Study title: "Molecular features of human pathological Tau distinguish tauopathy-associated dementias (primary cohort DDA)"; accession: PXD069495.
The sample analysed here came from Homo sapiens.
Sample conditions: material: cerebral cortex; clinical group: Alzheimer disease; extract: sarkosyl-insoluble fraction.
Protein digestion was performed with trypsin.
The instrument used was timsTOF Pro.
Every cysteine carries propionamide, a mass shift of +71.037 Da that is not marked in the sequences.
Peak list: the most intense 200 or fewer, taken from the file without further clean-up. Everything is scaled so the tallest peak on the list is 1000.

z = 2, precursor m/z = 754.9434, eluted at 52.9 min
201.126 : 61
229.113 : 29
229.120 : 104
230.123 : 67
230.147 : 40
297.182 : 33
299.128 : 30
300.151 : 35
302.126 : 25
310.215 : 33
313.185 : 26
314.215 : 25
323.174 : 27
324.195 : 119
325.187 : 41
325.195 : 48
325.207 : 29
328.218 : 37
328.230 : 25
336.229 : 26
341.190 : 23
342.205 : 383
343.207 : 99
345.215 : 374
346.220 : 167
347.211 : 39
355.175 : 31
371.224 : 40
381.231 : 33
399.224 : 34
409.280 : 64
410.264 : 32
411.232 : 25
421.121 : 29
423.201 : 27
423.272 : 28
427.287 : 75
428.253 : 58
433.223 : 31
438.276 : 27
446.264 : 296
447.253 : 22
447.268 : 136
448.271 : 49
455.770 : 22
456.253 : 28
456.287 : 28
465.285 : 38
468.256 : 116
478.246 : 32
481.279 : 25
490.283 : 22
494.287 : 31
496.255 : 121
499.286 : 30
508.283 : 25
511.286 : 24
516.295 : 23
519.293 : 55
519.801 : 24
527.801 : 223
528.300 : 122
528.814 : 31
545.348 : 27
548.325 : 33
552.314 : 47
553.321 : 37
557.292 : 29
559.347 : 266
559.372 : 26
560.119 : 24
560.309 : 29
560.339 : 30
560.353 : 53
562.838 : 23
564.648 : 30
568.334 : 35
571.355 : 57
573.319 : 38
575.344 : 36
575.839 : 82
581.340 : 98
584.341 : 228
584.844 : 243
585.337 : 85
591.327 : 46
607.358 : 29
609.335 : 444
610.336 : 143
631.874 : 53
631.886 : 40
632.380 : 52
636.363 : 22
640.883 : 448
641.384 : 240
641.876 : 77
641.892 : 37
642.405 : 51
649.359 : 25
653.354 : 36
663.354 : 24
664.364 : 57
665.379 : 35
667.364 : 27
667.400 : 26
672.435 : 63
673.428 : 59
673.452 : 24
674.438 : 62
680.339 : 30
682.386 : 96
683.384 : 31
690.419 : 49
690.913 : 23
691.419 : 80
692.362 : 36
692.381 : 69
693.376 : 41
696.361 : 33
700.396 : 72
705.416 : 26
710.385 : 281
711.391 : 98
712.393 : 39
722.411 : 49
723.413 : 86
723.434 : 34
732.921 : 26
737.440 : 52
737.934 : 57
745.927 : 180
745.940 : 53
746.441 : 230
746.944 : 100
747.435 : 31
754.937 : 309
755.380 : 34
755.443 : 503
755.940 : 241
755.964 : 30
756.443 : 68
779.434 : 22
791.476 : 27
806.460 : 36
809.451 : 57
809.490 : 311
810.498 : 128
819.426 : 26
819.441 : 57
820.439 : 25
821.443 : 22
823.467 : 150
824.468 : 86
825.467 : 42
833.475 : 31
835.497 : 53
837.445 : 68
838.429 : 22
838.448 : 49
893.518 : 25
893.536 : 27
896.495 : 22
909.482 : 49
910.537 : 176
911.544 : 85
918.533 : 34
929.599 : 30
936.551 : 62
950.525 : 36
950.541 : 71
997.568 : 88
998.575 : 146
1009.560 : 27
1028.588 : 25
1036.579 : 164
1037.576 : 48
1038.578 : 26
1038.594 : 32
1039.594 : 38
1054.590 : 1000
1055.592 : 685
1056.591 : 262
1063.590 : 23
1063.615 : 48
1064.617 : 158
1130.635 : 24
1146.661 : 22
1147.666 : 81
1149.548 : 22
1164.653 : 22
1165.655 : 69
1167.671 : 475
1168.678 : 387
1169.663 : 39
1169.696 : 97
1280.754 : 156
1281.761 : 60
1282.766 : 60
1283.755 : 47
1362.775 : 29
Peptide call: EVLIGSTHILTPTK
Confidence in the match: 0.99
Also possible: none found
Mods: none
Calculated monoisotopic mass: 1507.8610 Da
Error: +7.5 ppm
Matched intensity: 61%
Backbone bonds with an ion: 12 of 13
Protein match: Isoform 2 of Syntaxin-binding protein 1 (STXBP1, P61764-2)
Precursor neutral mass: 1507.872 Da
Fragment matches: 201.126 = a2+; 229.120 = b2+; 230.147 = y2-H2O+; 324.195 = b3-H2O+; 325.195 = b3-H2O+ iso1; 342.205 = b3+; 343.207 = b3+ iso1; 345.215 = y3+; 346.220 = y3+ iso1; 428.253 = y4-H2O+; 446.264 = y4+; 447.253 = y8-NH3++; 447.268 = y4+ iso1; 448.271 = y4+ iso2; 455.770 = y8++; 465.285 = internal THIL; 490.283 = y9-H2O++; 499.286 = y9++; 519.293 = y10-NH3++; 527.801 = y10++; 528.300 = y10++ iso1; 559.347 = y5+; 575.344 = y11-H2O++; 581.340 = b6-H2O+; 584.341 = y11++; 584.844 = y11++ iso1; 631.874 = y12-H2O++; 632.380 = y12-H2O++ iso1; 640.883 = y12++; 641.384 = y12++ iso1; 672.435 = y6+; 682.386 = b7-H2O+; 683.384 = b7-H2O+ iso1; 690.419 = y13++; 700.396 = b7+; 745.927 = parent-H2O++; 754.937 = parent++; 755.443 = parent++ iso1; 755.940 = parent++ iso2; 756.443 = parent++ iso3; 791.476 = y7-H2O+; 809.451 = a8+; 809.490 = y7+; 810.498 = y7+ iso1; 819.441 = b8-H2O+; 820.439 = b8-H2O+ iso1; 821.443 = b8-H2O+ iso2; 837.445 = b8+; 838.448 = b8+ iso1; 893.518 = y8-NH3+; 910.537 = y8+; 911.544 = y8+ iso1; 950.525 = b9+; 997.568 = y9+; 1036.579 = y10-H2O+; 1037.576 = y10-H2O+ iso1; 1038.578 = y10-H2O+ iso2; 1054.590 = y10+; 1055.592 = y10+ iso1; 1056.591 = y10+ iso2; 1063.615 = b10+; 1146.661 = b11-H2O+; 1164.653 = b11+; 1167.671 = y11+; 1168.678 = y11+ iso1; 1280.754 = y12+; 1281.761 = y12+ iso1; 1282.766 = y12+ iso2; 1362.775 = b13+